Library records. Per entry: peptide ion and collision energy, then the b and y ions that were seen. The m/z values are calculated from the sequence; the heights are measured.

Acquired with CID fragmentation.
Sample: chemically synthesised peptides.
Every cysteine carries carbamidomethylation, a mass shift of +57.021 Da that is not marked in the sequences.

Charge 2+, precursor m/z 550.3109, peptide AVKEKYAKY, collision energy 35
171.113 2 "b2"
182.081 1 "y1"
299.208 2 "b3"
310.176 6 "y2"
360.208 1 "b6^2+"
381.213 3 "y3"
395.727 1 "b7^2+"
401.211 1 "y6^2+"
428.250 8 "b4"
459.774 100 "b8^2+"
465.258 56 "y7^2+"
514.792 8 "y8^2+"
544.277 3 "y4"
556.345 1 "b5"
672.372 10 "y5"
719.409 4 "b6"
790.446 13 "b7"
801.414 19 "y6"
918.541 2 "b8"
929.509 13 "y7"
1028.578 1 "y8"

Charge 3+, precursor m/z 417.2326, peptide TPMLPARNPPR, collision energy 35
136.589 1 "y2^2+"
175.119 1 "y1"
185.116 1 "y3^2+"
199.108 11 "b2"
242.137 1 "y4^2+"
272.172 1 "y2"
320.188 1 "y5^2+"
330.148 4 "b3"
355.706 1 "y6^2+"
369.224 2 "y3"
404.233 1 "y7^2+"
441.237 1 "b8^2+"
443.232 6 "b4"
460.775 59 "y8^2+"
483.267 2 "y4"
489.763 1 "b9^2+"
526.295 100 "y9^2+"
538.289 1 "b10^2+"
540.285 1 "b5"
574.821 41 "y10^2+"
611.322 1 "b6"
639.369 1 "y5"
767.423 1 "b7"
807.458 1 "y7"
881.466 1 "b8"
920.542 1 "y8"
978.519 1 "b9"

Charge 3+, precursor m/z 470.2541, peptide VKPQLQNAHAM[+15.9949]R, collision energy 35
175.119 1 "y1"
197.099 1 "y3^2+"
227.145 1 "b4^2+"
228.171 8 "b2"
265.629 1 "y4^2+"
283.687 1 "b5^2+"
301.147 1 "y5^2+"
322.154 1 "y2"
325.223 1 "b3"
347.716 1 "b6^2+"
358.169 1 "y6^2+"
393.191 1 "y3"
404.737 1 "b7^2+"
422.198 1 "y7^2+"
440.256 1 "b8^2+"
453.282 1 "b4"
478.740 1 "y8^2+"
508.785 1 "b9^2+"
530.250 2 "y4"
542.769 1 "y9^2+"
544.304 1 "b10^2+"
566.366 1 "b5"
591.296 100 "y10^2+"
601.287 1 "y5"
617.822 1 "b11^2+"
655.343 1 "y11^2+"
694.425 1 "b6"
715.330 1 "y6"
808.468 1 "b7"
843.389 1 "y7"
879.505 1 "b8"
956.473 1 "y8"
1084.532 1 "y9"

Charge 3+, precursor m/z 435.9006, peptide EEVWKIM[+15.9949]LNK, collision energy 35
131.081 1 "y2^2+"
147.113 3 "y1"
259.092 1 "b2"
261.141 16 "y4^2+"
261.156 16 "y2"
317.683 11 "y5^2+"
358.161 2 "b3"
374.240 5 "y3"
381.731 80 "y6^2+"
393.213 2 "b6^2+"
474.770 100 "y7^2+"
521.275 14 "y4"
523.273 31 "b8^2+"
524.305 42 "y8^2+"
544.240 1 "b4"
580.294 1 "b9^2+"
588.826 8 "y9^2+"
634.359 1 "y5"
672.335 1 "b5"
785.419 1 "b6"
932.455 1 "b7"

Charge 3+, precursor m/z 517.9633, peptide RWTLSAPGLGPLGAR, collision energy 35
152.092 1 "y3^2+"
172.097 1 "b2^2+"
175.119 2 "y1"
246.156 1 "y2"
257.161 13 "y5^2+"
279.163 1 "b4^2+"
285.672 8 "y6^2+"
303.178 8 "y3"
322.679 1 "b5^2+"
342.214 3 "y7^2+"
343.188 4 "b2"
358.198 4 "b6^2+"
406.724 6 "b7^2+"
416.262 4 "y4"
419.251 100 "y9^2+"
435.235 10 "b8^2+"
444.235 2 "b3"
454.769 8 "y10^2+"
491.777 70 "b9^2+"
498.285 7 "y11^2+"
513.314 35 "y5"
554.827 1 "y12^2+"
557.319 4 "b4"
568.814 3 "b11^2+"
570.336 77 "y6"
605.351 2 "y13^2+"
625.356 11 "b12^2+"
644.352 5 "b5"
653.867 9 "b13^2+"
683.420 8 "y7"
689.385 3 "b14^2+"
698.391 2 "y14^2+"
715.389 50 "b6"
740.441 5 "y8"
837.494 7 "y9"
869.463 11 "b8"
908.531 1 "y10"
982.547 5 "b9"
995.563 1 "y11"
1039.568 4 "b10"
1108.647 1 "y12"

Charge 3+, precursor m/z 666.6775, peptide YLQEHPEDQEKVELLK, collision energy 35
260.197 3 "y2"
277.155 12 "b2"
301.200 1 "y5^2+"
365.247 3 "y6^2+"
373.281 7 "y3"
405.213 9 "b3"
429.768 2 "y7^2+"
493.798 12 "y8^2+"
502.324 7 "y4"
534.256 10 "b4"
551.311 26 "y9^2+"
570.751 6 "b9^2+"
601.392 13 "y5"
615.832 7 "y10^2+"
635.273 13 "b10^2+"
671.315 6 "b5"
699.320 2 "b11^2+"
729.487 10 "y6"
732.888 64 "y12^2+"
748.854 5 "b12^2+"
768.367 1 "b6"
797.410 51 "y13^2+"
813.376 11 "b13^2+"
858.529 7 "y7"
861.439 100 "y14^2+"
869.918 18 "b14^2+"
897.410 9 "b7"
917.981 15 "y15^2+"
926.460 42 "b15^2+"
986.588 8 "y8"
1012.437 18 "b8"
1101.615 5 "y9"
1140.496 1 "b9"
1230.658 1 "y10"
1269.538 3 "b10"
1327.710 9 "y11"

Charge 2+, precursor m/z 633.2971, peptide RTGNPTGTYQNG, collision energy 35
190.082 7 "y2"
258.156 3 "b2"
315.178 4 "b3"
318.141 14 "y3"
393.199 1 "b8^2+"
429.220 67 "b4"
474.730 3 "b9^2+"
481.204 33 "y4"
526.273 7 "b5"
538.760 24 "b10^2+"
582.252 16 "y5"
595.781 100 "b11^2+"
627.321 22 "b6"
639.273 1 "y6"
684.342 13 "b7"
740.321 4 "y7"
785.390 59 "b8"
837.374 56 "y8"
948.453 58 "b9"
951.417 6 "y9"
1008.438 3 "y10"
1076.512 69 "b10"

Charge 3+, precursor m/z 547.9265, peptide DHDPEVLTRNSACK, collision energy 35
184.564 1 "b3^2+"
189.594 1 "y3^2+"
233.090 1 "b4^2+"
233.110 1 "y4^2+"
253.093 22 "b2"
290.131 1 "y5^2+"
307.143 2 "y2"
347.146 1 "b6^2+"
368.120 18 "b3"
368.182 18 "y6^2+"
378.181 1 "y3"
403.688 1 "b7^2+"
418.706 1 "y7^2+"
454.211 1 "b8^2+"
465.173 1 "b4"
465.213 1 "y4"
475.248 2 "y8^2+"
524.782 13 "y9^2+"
532.262 2 "b9^2+"
579.255 1 "y5"
589.283 2 "b10^2+"
589.303 2 "y10^2+"
594.215 3 "b5"
632.799 1 "b11^2+"
637.830 100 "y11^2+"
668.318 3 "b12^2+"
693.284 2 "b6"
695.343 60 "y12^2+"
735.357 1 "y6"
748.333 3 "b13^2+"
763.873 1 "y13^2+"
806.368 1 "b7"
836.404 1 "y7"
907.416 1 "b8"
949.488 1 "y8"
1048.557 1 "y9"
1063.517 1 "b9"
1177.560 1 "b10"
1177.599 1 "y10"
1264.592 1 "b11"
1335.629 1 "b12"